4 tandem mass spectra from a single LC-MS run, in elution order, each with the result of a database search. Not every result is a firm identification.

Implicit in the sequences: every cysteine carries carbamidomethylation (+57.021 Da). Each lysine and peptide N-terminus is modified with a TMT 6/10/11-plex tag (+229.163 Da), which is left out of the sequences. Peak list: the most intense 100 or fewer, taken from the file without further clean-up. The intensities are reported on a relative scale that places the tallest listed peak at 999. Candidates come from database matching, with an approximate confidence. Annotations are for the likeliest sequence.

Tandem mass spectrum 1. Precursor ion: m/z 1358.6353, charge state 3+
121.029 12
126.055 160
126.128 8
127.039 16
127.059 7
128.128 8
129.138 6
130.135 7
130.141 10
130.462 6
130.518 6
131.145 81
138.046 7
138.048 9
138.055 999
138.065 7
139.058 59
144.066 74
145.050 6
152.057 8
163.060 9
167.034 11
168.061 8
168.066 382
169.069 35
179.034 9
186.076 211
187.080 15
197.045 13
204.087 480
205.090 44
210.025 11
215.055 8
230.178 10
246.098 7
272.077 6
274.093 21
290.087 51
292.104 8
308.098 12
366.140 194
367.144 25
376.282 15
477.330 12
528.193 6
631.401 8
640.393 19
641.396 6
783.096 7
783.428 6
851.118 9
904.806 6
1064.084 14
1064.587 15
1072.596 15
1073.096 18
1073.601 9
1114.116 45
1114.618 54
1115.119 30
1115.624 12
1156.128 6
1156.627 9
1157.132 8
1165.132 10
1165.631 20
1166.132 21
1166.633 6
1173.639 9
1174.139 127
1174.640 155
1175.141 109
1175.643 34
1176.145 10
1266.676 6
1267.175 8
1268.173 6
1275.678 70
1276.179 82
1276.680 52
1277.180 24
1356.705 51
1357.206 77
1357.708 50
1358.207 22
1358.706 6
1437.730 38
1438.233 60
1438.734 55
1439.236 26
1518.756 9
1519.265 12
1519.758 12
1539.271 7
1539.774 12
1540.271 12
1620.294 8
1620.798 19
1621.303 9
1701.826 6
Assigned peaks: 376.28 (y(1)), 477.33 (y(2)), 640.39 (y(3)), 138.06 (ox HexNAc fragment), 144.07 (ox HexNAc fragment), 168.07 (ox HexNAc-2H2O), 186.08 (ox HexNAc-H2O), 204.09 (ox HexNAc), 290.09 (ox NeuGc-H2O), 308.10 (ox NeuGc), 366.14 (ox HexHexNAc), 1072.60 (Y0(2+)), 1174.14 (Y1(2+)), 1275.68 (Y2(2+)), 1356.71 (Y3(2+)), 1437.73 (Y4(2+)), 126.13 (tag reporter), 128.13 (tag reporter), 129.14 (tag reporter), 130.14 (tag reporter), 130.14 (tag reporter), 131.15 (tag reporter), 139.06 (ox HexNAc fragment M+1), 169.07 (ox HexNAc-2H2O M+1), 187.08 (ox HexNAc-H2O M+1), 205.09 (ox HexNAc M+1), 367.14 (ox HexHexNAc M+1), 641.40 (y(3) M+1), 1073.10 (Y0(2+) M+1), 1073.60 (Y0(2+) M+2), 1174.64 (Y1(2+) M+1), 1175.14 (Y1(2+) M+2), 1175.64 (Y1(2+) M+3), 1276.18 (Y2(2+) M+1), 1276.68 (Y2(2+) M+2), 1277.18 (Y2(2+) M+3), 1357.21 (Y3(2+) M+1), 1357.71 (Y3(2+) M+2), 1358.21 (Y3(2+) M+3), 1438.23 (Y4(2+) M+1), 1438.73 (Y4(2+) M+2), 1439.24 (Y4(2+) M+3)
Best hit: TIEQERNASFVYTK with an N-glycan of about 1930 Da, composition not settled
Est. probability: 0.90

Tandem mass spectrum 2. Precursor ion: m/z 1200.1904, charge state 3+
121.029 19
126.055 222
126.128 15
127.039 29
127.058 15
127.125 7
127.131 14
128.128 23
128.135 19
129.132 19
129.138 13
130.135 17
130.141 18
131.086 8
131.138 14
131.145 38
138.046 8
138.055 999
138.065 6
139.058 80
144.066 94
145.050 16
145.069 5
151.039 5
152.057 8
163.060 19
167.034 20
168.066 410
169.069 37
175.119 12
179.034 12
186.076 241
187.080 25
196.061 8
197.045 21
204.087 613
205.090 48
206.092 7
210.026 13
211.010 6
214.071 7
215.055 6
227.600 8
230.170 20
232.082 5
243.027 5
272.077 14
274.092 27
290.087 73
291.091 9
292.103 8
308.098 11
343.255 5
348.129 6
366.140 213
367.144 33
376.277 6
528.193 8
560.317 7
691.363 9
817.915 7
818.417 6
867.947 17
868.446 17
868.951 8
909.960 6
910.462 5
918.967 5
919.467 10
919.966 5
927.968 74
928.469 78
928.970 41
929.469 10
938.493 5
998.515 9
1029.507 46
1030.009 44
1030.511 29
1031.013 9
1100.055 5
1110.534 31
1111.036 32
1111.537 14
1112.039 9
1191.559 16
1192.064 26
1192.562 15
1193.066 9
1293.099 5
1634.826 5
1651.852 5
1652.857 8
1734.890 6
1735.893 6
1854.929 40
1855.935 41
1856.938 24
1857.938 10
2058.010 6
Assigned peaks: none
Best hit: unassigned

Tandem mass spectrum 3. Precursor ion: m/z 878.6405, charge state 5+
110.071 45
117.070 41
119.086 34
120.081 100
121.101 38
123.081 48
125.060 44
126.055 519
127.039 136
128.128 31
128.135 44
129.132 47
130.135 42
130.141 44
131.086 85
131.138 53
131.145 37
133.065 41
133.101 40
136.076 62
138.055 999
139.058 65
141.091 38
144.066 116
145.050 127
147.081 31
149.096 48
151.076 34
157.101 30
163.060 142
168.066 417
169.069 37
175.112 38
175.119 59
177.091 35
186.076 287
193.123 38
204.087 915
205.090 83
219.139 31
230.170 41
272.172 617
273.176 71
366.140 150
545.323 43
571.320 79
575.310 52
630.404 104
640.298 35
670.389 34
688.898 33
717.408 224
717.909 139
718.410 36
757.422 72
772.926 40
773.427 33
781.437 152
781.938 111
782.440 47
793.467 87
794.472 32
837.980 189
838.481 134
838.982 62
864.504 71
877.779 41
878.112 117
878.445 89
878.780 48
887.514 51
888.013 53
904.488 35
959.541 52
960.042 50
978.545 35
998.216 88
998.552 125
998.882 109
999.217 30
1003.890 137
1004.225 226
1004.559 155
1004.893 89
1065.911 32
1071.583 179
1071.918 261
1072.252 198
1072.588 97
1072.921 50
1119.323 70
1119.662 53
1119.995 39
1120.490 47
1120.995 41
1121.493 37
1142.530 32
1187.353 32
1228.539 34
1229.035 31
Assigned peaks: 175.12 (y(1)), 545.32 (y(7)(2+)), 688.90 (y(10)(2+)), 717.41 (y(11)(2+)), 781.44 (y(12)(2+)), 837.98 (y(13)(2+)), 887.51 (y(14)(2+)), 959.54 (y(16)(2+)), 630.40 (b(4)), 793.47 (b(5)), 864.50 (b(6)), 978.55 (b(7)), 772.93 (y(12)-17(2+)), 138.06 (ox HexNAc fragment), 144.07 (ox HexNAc fragment), 168.07 (ox HexNAc-2H2O), 186.08 (ox HexNAc-H2O), 204.09 (ox HexNAc), 366.14 (ox HexHexNAc), 1003.89 (Y0(3+)), 1071.58 (Y1(3+)), 110.07 (imm(H)), 136.08 (imm(Y)), 230.17 (tag ion), 128.13 (tag reporter), 128.14 (tag reporter), 129.13 (tag reporter), 130.14 (tag reporter), 130.14 (tag reporter), 131.14 (tag reporter), 131.15 (tag reporter), 139.06 (ox HexNAc fragment M+1), 169.07 (ox HexNAc-2H2O M+1), 205.09 (ox HexNAc M+1), 717.91 (y(11)(2+) M+1), 718.41 (y(11)(2+) M+2), 773.43 (y(12)-17(2+) M+1), 781.94 (y(12)(2+) M+1), 782.44 (y(12)(2+) M+2), 794.47 (b(5) M+1), 838.48 (y(13)(2+) M+1), 838.98 (y(13)(2+) M+2), 888.01 (y(14)(2+) M+1), 960.04 (y(16)(2+) M+1), 1004.23 (Y0(3+) M+1), 1004.56 (Y0(3+) M+2), 1004.89 (Y0(3+) M+3), 1071.92 (Y1(3+) M+1), 1072.25 (Y1(3+) M+2), 1072.59 (Y1(3+) M+3)
Best hit: VSTLYANNGSVLQGSTVASVYHKR, glycosylated (about 1379 Da of glycan, composition uncertain), taking the precursor as the M+1 isotope peak
Est. probability: 0.90

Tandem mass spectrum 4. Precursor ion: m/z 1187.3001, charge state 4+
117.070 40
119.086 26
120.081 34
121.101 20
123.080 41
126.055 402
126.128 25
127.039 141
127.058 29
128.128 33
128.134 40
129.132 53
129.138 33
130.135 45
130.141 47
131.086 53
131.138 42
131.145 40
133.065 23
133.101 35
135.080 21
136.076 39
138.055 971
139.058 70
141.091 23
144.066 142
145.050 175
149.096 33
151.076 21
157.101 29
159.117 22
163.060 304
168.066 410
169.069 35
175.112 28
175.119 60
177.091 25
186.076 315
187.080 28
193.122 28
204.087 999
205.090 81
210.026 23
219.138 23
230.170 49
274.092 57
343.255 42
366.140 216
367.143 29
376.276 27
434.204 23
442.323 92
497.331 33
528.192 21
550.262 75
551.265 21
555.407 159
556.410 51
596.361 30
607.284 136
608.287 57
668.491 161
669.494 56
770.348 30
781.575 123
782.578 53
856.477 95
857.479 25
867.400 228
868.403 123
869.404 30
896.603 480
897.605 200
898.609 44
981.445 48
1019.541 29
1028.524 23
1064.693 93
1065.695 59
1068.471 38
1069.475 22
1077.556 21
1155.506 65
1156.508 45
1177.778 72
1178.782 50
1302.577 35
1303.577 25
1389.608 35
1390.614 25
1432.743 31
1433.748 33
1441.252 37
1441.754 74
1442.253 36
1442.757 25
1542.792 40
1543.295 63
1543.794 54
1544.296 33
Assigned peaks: 175.12 (y(1)), 550.26 (y(4)), 607.28 (y(5)), 770.35 (y(6)), 867.40 (y(7)), 434.20 (y(7)(2+)), 981.45 (y(8)), 1068.47 (y(9)), 1155.51 (y(10)), 1302.58 (y(11)), 1389.61 (y(12)), 343.26 (b(1)), 442.32 (b(2)), 555.41 (b(3)), 668.49 (b(4)), 781.58 (b(5)), 896.60 (b(6)), 1064.69 (b(8)), 1177.78 (b(9)), 138.06 (ox HexNAc fragment), 144.07 (ox HexNAc fragment), 168.07 (ox HexNAc-2H2O), 186.08 (ox HexNAc-H2O), 204.09 (ox HexNAc), 366.14 (ox HexHexNAc), 528.19 (ox Hex2HexNAc), 1441.25 (Y0(2+)), 1542.79 (Y1(2+)), 120.08 (imm(F)), 136.08 (imm(Y)), 230.17 (tag ion), 126.13 (tag reporter), 128.13 (tag reporter), 128.13 (tag reporter), 129.13 (tag reporter), 129.14 (tag reporter), 130.14 (tag reporter), 130.14 (tag reporter), 131.14 (tag reporter), 131.15 (tag reporter), 139.06 (ox HexNAc fragment M+1), 169.07 (ox HexNAc-2H2O M+1), 187.08 (ox HexNAc-H2O M+1), 205.09 (ox HexNAc M+1), 367.14 (ox HexHexNAc M+1), 551.27 (y(4) M+1), 556.41 (b(3) M+1), 608.29 (y(5) M+1), 669.49 (b(4) M+1), 782.58 (b(5) M+1), 868.40 (y(7) M+1), 869.40 (y(7) M+2), 897.61 (b(6) M+1), 898.61 (b(6) M+2), 1065.70 (b(8) M+1), 1069.48 (y(9) M+1), 1156.51 (y(10) M+1), 1178.78 (b(9) M+1), 1303.58 (y(11) M+1), 1390.61 (y(12) M+1), 1441.75 (Y0(2+) M+1), 1442.25 (Y0(2+) M+2), 1442.76 (Y0(2+) M+3), 1543.30 (Y1(2+) M+1), 1543.79 (Y1(2+) M+2), 1544.30 (Y1(2+) M+3)
Best hit: LVIILDPAISNNSFSSNPYGPYDR plus an N-glycan near 1865 Da; its composition is open
Est. probability: 0.90

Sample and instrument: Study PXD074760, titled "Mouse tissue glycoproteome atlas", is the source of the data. Organism: Mus musculus. This study builds a tissue-resolved N-glycoproteome and proteome atlas of adult male and female C57BL/6N mice across 19 tissues to find sex-linked glycosylation differences. For each tissue, digests from five male and five female mice plus a pooled reference were TMT11plex-labelled, then analysed as HILIC-enriched glycopeptide and unenriched peptide fractions. Sample details: strain: C57BL/6N; material: small intestine; extract: glycopeptide enriched (ZIC-HILIC); sex: 5 male and 5 female mice plus pooled reference in one TMT set. The proteins had been digested by trypsin. Setup: Orbitrap Exploris 240, HCD.